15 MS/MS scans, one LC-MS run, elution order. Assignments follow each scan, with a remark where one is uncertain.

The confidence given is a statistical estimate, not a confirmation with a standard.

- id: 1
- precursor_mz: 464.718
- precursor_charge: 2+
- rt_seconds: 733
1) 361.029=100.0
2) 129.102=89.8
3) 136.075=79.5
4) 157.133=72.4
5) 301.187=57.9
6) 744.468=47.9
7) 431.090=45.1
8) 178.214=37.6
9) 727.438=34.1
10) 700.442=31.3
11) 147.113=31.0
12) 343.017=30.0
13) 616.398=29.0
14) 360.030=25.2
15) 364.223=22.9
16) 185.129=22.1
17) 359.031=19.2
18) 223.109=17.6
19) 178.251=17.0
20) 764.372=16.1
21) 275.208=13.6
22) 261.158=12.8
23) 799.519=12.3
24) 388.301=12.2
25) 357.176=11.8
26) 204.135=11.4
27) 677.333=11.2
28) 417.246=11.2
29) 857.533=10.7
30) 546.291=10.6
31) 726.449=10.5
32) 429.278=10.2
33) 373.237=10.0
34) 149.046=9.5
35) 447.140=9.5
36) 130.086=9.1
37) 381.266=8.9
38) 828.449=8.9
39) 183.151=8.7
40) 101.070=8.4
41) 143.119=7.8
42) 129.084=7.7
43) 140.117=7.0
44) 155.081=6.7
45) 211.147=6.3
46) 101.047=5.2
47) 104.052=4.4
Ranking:
#1 YSMEGVNK as its M+1 isotope	probable, 95%
Formula: C39H62N10O14S | Bonds covered: 6 of 7
Peak assignments:
147.113 → y1
261.158 → y2
417.246 → y4
546.291 → y5
677.333 → y6
764.372 → y7
129.102 → y1-H2O
130.086 → y1-NH3
223.109 → a2
104.052 → M immonium
136.075 → Y immonium

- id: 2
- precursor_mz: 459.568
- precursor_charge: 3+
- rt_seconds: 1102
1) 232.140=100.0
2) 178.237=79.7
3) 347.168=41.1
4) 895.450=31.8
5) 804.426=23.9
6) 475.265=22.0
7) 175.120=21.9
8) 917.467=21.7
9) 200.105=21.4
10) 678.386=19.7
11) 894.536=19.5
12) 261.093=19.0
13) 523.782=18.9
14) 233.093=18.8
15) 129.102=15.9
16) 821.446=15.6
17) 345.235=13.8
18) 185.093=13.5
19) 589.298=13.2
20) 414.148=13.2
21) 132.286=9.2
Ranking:
#1 AQMELSEIKN[+0.9840]GR	confident, 99%
Formula: C56H97N17O21S | Bonds covered: 7 of 11 | From protein: Uncharacterized protein (I4F81_012116, A0ACC3CIN9)
Peak assignments:
175.120 → y1
232.140 → y2
347.168 → y3
475.265 → y4
804.426 → y7
523.782 → y9(2+)
589.298 → y10(2+)
200.105 → b2
261.093 → int. ME

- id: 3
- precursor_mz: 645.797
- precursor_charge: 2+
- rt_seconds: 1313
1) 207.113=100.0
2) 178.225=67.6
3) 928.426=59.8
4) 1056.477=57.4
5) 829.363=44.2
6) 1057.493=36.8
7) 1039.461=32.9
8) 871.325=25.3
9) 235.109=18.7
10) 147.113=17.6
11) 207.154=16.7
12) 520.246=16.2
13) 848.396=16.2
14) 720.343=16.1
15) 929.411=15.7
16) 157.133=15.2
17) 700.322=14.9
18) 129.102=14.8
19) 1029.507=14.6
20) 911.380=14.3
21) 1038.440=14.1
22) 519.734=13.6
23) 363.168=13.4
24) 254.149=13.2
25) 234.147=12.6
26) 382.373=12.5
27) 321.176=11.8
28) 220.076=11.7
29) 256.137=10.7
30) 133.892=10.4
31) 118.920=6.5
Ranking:
#1 SFQVEEEVSSK + a sodium ion in place of a proton (+21.982 Da) (site open)	probable, 90%
From protein: Uncharacterized protein (I4F81_007518, A0ACC3C4B0)
Peak assignments:
147.113 → y1
234.147 → y2
321.176 → y3
700.322 → y6
829.363 → y7
928.426 → y8
1056.477 → y9
235.109 → b2
363.168 → b3
129.102 → y1-H2O
911.380 → y8-NH3
1039.461 → y9-NH3
519.734 → y9-H2O(2+)
207.113 → a2

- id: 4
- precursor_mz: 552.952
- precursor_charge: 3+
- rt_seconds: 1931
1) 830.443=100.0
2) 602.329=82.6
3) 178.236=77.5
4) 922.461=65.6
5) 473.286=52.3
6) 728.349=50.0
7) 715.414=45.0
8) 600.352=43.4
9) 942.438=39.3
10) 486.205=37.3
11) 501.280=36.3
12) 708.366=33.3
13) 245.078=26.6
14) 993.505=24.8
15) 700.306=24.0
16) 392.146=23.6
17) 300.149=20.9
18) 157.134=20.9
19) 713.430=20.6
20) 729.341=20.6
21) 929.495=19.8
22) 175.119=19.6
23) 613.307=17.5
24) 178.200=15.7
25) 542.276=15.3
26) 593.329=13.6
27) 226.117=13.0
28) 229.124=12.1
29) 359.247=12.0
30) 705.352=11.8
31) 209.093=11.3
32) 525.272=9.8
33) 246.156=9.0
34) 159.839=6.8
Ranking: none found

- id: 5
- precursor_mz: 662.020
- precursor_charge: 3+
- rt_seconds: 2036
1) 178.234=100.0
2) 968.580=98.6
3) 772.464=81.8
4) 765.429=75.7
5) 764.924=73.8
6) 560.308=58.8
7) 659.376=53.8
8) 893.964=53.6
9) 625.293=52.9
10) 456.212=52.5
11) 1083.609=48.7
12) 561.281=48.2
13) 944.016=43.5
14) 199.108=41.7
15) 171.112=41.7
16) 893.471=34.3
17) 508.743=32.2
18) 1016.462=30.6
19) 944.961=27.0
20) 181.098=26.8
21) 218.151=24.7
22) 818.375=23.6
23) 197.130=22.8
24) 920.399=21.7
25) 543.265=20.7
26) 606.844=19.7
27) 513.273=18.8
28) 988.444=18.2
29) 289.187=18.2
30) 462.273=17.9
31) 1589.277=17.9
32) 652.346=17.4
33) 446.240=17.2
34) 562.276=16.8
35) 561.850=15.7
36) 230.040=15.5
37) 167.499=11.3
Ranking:
#1 PTAGEPGYKDPVLVAEAAAK	probable, 90%
Formula: C89H142N22O29 | Bonds covered: 9 of 19 | From protein: Uncharacterized protein (I4F81_011908, A0ACC3CGY7)
Peak assignments:
218.151 → y2
289.187 → y3
560.308 → y6
659.376 → y7
772.464 → y8
968.580 → y10
1083.609 → y11
764.924 → y15(2+)
893.471 → y18(2+)
199.108 → b2
456.212 → b5
1016.462 → b10
508.743 → b10(2+)
181.098 → b2-H2O
171.112 → a2
197.130 → int. PV
446.240 → int. PGYK
765.429 → y15(2+) isotope

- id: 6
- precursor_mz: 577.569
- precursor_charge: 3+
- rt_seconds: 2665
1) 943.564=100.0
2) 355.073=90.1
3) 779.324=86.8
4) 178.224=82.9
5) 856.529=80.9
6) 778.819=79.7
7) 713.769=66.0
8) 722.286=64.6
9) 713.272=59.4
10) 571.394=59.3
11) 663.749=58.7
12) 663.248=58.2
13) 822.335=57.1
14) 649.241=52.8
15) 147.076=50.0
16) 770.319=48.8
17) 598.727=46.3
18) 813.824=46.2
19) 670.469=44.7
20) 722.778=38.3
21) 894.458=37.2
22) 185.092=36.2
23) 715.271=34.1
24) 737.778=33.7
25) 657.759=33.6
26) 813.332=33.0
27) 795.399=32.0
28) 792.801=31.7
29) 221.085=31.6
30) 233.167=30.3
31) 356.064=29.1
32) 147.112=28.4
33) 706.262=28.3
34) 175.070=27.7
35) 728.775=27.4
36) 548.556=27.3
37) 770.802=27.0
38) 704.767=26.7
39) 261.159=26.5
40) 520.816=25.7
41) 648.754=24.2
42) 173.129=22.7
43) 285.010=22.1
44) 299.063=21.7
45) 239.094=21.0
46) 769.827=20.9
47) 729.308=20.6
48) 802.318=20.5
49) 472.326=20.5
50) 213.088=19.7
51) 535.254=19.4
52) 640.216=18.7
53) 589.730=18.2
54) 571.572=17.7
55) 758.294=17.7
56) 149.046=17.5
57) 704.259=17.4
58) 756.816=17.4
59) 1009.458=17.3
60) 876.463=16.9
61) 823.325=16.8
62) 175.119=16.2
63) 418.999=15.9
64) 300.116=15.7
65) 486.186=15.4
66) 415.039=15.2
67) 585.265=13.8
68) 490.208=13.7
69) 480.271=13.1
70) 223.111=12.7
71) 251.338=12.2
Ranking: no reliable match

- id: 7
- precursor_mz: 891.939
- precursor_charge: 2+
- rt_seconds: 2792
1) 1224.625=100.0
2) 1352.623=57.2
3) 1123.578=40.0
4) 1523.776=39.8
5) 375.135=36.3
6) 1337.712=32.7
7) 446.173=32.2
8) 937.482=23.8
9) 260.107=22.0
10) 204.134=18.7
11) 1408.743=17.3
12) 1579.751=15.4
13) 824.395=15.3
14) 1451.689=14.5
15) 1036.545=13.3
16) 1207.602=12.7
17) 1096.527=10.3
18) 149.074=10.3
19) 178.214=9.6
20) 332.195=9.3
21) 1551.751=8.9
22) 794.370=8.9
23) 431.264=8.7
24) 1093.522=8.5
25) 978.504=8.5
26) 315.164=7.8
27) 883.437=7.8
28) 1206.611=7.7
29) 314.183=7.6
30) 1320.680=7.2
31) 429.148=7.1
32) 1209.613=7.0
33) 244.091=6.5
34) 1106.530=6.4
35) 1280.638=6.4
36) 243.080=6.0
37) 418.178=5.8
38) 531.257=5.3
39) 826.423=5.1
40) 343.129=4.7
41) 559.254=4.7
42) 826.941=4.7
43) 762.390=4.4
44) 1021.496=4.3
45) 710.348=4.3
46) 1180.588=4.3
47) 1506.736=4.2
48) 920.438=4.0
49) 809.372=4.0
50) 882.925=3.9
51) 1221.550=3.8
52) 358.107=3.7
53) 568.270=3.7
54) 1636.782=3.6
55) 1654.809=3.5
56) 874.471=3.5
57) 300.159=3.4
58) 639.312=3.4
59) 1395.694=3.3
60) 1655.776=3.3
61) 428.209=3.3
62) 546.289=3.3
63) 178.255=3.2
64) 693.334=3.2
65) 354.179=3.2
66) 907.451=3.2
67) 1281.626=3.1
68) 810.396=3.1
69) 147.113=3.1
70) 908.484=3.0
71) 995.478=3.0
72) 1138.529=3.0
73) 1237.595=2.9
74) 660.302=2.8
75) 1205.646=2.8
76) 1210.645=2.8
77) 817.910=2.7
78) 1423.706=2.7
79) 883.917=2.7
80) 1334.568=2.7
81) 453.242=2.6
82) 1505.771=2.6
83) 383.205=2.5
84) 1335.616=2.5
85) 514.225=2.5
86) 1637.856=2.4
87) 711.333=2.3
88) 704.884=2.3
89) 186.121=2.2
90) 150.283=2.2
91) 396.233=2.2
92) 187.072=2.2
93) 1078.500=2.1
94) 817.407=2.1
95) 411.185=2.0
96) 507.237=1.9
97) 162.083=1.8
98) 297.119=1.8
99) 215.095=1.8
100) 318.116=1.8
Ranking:
#1 MQDAITSVINAADVQGK + a sodium ion in place of a proton (+21.982 Da) (site open)	probable, 90%
Peak assignments:
147.113 → y1
204.134 → y2
332.195 → y3
431.264 → y4
568.270 → y5
639.312 → y6
710.348 → y7
824.395 → y8
937.482 → y9
1036.545 → y10
1123.578 → y11
1224.625 → y12
1337.712 → y13
1408.743 → y14
704.884 → y14(2+)
1523.776 → y15
762.390 → y15(2+)
826.423 → y16(2+)
260.107 → b2
375.135 → b3
446.173 → b4
559.254 → b5
660.302 → b6
1352.623 → b13
1451.689 → b14
1579.751 → b15
1636.782 → b16
314.183 → y3-H2O
315.164 → y3-NH3
920.438 → y9-NH3
1206.611 → y12-H2O
1207.602 → y12-NH3
1320.680 → y13-NH3
1505.771 → y15-H2O
1506.736 → y15-NH3
817.407 → y16-H2O(2+)
817.910 → y16-NH3(2+)
243.080 → b2-NH3
358.107 → b3-NH3
429.148 → b4-NH3
418.178 → a4
1551.751 → a15
882.925 → prec-H2O(2+)
883.437 → prec-NH3(2+)
187.072 → int. DA
300.159 → int. DAI

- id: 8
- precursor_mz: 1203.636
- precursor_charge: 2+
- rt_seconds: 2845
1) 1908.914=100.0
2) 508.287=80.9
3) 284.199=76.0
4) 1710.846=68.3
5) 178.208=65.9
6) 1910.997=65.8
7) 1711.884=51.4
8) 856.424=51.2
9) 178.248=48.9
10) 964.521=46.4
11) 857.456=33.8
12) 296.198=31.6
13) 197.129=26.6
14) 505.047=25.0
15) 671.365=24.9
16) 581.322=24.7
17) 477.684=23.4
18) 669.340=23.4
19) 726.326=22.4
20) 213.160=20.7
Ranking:
#1 LVALTPTPEYELDKVNN[+0.9840]GLYR	probable, 90%
Formula: C109H172N26O35 | Bonds covered: 6 of 20
Peak assignments:
508.287 → y4
964.521 → y8
1710.846 → y14
1908.914 → y16
213.160 → b2
284.199 → b3

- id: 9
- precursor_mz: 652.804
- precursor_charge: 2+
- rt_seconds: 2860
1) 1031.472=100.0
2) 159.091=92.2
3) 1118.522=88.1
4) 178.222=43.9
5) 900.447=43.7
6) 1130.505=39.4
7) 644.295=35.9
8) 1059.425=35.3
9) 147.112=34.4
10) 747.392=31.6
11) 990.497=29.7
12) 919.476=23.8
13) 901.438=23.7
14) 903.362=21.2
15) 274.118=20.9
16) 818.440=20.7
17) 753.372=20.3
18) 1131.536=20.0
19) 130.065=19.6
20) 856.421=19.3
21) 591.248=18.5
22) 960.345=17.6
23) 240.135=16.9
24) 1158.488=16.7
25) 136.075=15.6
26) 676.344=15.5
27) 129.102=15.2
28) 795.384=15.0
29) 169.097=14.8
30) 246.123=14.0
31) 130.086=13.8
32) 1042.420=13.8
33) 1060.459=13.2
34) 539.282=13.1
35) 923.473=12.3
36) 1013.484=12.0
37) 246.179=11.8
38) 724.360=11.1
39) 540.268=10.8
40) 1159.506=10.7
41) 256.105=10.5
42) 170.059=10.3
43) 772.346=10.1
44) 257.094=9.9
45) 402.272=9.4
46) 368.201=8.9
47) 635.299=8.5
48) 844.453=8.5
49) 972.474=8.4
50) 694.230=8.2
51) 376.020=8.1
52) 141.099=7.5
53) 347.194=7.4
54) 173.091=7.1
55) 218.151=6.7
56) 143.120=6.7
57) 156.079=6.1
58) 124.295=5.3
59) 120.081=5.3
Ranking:
#1 WSMFVDDGVVK and a sodium ion in place of a proton (+21.982 Da), position not fixed by the fragments	probable, 90%
From protein: PrxR (A0A0A7U1B7)
Peak assignments:
147.112 → y1
246.179 → y2
402.272 → y4
539.282 → y5
753.372 → y7
900.447 → y8
1031.472 → y9
1118.522 → y10
274.118 → b2
960.345 → b8
1059.425 → b9
1158.488 → b10
129.102 → y1-H2O
130.086 → y1-NH3
1013.484 → y9-H2O
256.105 → b2-H2O
246.123 → a2
644.295 → prec-NH3(2+)
120.081 → F immonium
159.091 → W immonium

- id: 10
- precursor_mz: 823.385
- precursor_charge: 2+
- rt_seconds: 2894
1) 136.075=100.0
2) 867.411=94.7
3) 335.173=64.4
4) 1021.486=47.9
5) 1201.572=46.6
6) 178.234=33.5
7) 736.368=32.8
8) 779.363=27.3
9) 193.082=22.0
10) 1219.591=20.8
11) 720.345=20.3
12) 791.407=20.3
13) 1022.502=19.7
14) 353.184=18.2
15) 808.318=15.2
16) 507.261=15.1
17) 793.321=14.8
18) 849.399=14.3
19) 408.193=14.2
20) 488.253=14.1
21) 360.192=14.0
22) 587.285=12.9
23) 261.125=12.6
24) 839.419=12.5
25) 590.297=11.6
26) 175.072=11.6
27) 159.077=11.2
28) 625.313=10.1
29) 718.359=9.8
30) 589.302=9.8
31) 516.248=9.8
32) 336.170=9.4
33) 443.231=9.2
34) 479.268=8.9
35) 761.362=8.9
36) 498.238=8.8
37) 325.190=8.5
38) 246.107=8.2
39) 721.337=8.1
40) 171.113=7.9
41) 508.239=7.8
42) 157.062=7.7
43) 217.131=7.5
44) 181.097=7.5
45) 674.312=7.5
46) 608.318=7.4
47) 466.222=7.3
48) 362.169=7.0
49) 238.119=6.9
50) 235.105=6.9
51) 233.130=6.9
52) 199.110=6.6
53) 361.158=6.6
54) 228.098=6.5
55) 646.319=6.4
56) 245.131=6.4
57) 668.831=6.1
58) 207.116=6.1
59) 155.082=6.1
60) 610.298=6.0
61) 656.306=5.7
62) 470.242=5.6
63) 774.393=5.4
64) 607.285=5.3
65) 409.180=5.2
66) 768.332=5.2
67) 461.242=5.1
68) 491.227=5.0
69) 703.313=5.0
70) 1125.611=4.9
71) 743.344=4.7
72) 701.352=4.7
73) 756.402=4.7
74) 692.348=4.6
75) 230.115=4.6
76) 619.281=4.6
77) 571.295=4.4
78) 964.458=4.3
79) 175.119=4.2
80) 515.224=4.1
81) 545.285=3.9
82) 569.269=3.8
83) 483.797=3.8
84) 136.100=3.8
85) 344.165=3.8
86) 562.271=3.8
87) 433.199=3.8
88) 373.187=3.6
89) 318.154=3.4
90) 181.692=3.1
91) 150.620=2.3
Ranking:
#1 FPYVTQMPGPTYASS	confident, 98%
Formula: C76H108N16O23S | Bonds covered: 10 of 14 | From protein: C-phycocyanin alpha chain (cpcA, Q1XDA9)
Peak assignments:
193.082 → y2
779.363 → y8
245.131 → b2
408.193 → b3
507.261 → b4
608.318 → b5
736.368 → b6
867.411 → b7
964.458 → b8
1021.486 → b9
1219.591 → b11
175.072 → y2-H2O
246.107 → y3-H2O
590.297 → b5-H2O
718.359 → b6-H2O
849.399 → b7-H2O
1201.572 → b11-H2O
217.131 → a2
479.268 → a4
839.419 → a7
155.082 → int. PG
159.077 → int. AS
171.113 → int. PT-CO
181.097 → int. PT-H2O
199.110 → int. PT
230.115 → int. TQ
233.130 → int. PY-CO
261.125 → int. PY
353.184 → int. PGPT
360.192 → int. PYV
361.158 → int. TQM
461.242 → int. PYVT
516.248 → int. PGPTY
587.285 → int. PGPTYA
589.302 → int. PYVTQ
720.345 → int. PYVTQM
136.075 → Y immonium

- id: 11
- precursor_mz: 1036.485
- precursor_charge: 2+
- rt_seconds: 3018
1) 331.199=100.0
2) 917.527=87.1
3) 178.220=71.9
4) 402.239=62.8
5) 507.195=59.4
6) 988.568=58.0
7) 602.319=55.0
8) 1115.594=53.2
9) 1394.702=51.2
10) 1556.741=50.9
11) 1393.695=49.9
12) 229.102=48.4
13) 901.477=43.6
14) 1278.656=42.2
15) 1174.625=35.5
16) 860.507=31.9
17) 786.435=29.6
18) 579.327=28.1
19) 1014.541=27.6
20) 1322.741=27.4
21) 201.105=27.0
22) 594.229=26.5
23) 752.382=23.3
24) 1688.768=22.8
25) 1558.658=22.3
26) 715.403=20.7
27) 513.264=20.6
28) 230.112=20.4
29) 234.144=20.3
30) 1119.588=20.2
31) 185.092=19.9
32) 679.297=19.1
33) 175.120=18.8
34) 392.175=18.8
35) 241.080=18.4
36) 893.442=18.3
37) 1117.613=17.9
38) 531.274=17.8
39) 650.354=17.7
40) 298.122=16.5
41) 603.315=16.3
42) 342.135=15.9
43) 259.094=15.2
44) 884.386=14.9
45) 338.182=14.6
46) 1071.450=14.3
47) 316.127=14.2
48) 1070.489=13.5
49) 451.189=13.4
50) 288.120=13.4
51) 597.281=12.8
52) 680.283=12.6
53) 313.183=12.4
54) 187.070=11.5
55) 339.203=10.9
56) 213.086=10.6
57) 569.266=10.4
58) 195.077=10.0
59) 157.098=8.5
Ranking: no reliable match

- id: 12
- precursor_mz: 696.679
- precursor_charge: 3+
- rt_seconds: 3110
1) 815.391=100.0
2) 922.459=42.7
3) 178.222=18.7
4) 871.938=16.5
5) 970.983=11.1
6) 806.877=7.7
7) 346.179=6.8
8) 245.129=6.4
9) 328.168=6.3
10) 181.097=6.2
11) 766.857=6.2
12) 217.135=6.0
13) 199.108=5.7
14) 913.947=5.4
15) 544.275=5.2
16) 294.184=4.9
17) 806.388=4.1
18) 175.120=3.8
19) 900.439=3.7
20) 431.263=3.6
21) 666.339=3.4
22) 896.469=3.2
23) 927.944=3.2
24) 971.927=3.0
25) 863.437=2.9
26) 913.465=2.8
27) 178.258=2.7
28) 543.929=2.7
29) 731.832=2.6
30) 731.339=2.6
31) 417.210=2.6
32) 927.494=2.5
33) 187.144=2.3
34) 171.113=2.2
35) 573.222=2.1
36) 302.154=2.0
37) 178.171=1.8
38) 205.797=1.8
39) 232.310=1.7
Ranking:
#1 FPTLPAANFPNTETLYNR and a sodium ion in place of a proton (+21.982 Da), position not fixed by the fragments	possible, 40%
Peak assignments:
175.120 → y1
731.339 → y12(2+)
766.857 → y13(2+)
815.391 → y14(2+)
871.938 → y15(2+)
922.459 → y16(2+)
970.983 → y17(2+)
245.129 → b2
346.179 → b3
900.439 → y7-H2O
806.388 → y14-H2O(2+)
806.877 → y14-NH3(2+)
913.465 → y16-H2O(2+)
913.947 → y16-NH3(2+)
328.168 → b3-H2O
217.135 → a2
171.113 → int. PT-CO
181.097 → int. PT-H2O
199.108 → int. PT

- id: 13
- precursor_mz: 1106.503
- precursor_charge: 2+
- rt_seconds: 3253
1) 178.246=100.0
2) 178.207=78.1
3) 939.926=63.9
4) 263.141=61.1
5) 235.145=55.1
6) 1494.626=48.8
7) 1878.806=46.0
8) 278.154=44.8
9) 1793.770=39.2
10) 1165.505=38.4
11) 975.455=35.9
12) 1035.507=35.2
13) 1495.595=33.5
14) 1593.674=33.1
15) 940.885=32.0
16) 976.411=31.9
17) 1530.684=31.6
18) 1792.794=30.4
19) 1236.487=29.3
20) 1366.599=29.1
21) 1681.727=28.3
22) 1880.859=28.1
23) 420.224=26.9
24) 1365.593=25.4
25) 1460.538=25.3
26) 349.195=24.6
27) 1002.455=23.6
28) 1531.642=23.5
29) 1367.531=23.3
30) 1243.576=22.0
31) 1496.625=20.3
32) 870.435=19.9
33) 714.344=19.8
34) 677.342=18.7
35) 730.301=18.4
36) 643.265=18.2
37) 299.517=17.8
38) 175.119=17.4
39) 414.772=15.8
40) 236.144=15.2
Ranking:
#1 YVAPTSVEEAYMTAAADAAMK, carrying a sodium ion in place of a proton (+21.982 Da) at an undetermined site	probable, 90%
From protein: Uncharacterized protein (I4F81_004135, A0ACC3BV56)
Peak assignments:
278.154 → y2
349.195 → y3
420.224 → y4
1002.455 → y10
1165.505 → y11
1365.593 → y13
1494.626 → y14
1593.674 → y15
1878.806 → y18
939.926 → y18(2+)
975.455 → y19(2+)
263.141 → b2
1792.794 → b17
235.145 → a2
1366.599 → y13 isotope

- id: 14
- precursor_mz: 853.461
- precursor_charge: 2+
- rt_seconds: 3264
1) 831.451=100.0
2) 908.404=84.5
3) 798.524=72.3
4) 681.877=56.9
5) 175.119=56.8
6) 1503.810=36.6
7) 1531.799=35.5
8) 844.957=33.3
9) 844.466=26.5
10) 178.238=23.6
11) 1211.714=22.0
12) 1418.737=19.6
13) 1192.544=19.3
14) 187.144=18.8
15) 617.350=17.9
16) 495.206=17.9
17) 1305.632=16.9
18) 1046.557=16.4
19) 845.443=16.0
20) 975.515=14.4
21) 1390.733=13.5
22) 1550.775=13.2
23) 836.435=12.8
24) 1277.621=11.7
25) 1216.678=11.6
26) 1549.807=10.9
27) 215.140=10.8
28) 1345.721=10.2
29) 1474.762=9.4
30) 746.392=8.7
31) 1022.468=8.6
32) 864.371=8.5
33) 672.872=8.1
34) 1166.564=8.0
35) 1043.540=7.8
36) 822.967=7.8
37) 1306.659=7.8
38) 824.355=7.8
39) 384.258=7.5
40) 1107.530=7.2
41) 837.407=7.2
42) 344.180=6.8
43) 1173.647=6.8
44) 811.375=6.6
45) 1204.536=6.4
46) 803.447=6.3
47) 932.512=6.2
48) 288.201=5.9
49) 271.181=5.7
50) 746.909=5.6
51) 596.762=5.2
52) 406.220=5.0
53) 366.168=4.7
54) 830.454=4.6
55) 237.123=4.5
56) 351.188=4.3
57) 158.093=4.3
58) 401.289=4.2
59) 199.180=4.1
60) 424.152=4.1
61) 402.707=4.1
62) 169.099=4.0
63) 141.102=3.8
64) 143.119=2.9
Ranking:
#1 TLEEGLAGDNIGILLR and a sodium ion in place of a proton (+21.982 Da), position not fixed by the fragments	probable, 90%
Peak assignments:
175.119 → y1
288.201 → y2
401.289 → y3
798.524 → y7
1211.714 → y12
681.877 → y13(2+)
746.392 → y14(2+)
215.140 → b2
344.180 → b3
495.206 → b4
908.404 → b9
1192.544 → b12
1305.632 → b13
1418.737 → b14
1531.799 → b15
158.093 → y1-NH3
271.181 → y2-NH3
384.258 → y3-NH3
1345.721 → y13-NH3
672.872 → y13-H2O(2+)
1474.762 → y14-NH3
187.144 → a2
1503.810 → a15
844.466 → prec-H2O(2+)
844.957 → prec-NH3(2+)

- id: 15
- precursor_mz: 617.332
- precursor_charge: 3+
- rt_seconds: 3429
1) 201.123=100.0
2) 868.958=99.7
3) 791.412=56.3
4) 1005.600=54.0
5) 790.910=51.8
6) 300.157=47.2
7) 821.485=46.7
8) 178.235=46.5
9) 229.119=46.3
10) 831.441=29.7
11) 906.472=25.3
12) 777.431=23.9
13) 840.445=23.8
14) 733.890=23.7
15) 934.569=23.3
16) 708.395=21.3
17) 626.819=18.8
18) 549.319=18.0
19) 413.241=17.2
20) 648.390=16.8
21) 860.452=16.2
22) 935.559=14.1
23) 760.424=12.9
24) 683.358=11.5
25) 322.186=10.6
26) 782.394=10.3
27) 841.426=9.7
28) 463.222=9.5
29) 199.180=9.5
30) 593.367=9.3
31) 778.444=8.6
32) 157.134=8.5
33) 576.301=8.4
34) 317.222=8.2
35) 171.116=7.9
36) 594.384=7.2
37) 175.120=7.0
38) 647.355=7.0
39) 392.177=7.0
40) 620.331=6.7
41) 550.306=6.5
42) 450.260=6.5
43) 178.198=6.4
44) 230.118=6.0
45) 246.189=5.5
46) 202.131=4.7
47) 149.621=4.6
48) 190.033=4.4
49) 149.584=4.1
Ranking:
#1 IGVNTLPNIEEVNIFR plus a sodium ion in place of a proton (+21.982 Da), site not determined	probable, 90%
From protein: Uncharacterized protein (I4F81_001902, A0ACC3BMX3)
Peak assignments:
175.120 → y1
322.186 → y2
549.319 → y4
648.390 → y5
777.431 → y6
626.819 → y10(2+)
683.358 → y11(2+)
733.890 → y12(2+)
790.910 → y13(2+)
840.445 → y14(2+)
868.958 → y15(2+)
171.116 → b2
782.394 → y13-NH3(2+)
831.441 → y14-H2O(2+)
860.452 → y15-NH3(2+)
791.412 → y13(2+) isotope

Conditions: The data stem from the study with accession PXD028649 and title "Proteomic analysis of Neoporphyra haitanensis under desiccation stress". The sample is from Pyropia haitanensis. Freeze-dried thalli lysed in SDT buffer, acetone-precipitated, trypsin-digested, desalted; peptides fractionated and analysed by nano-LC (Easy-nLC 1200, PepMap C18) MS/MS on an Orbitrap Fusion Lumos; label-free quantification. Experimental condition: material: thalli; treatment: hydrated (control). The proteins had been digested by trypsin. The fragmentation method was HCD, and the measurements were made on Orbitrap Fusion Lumos.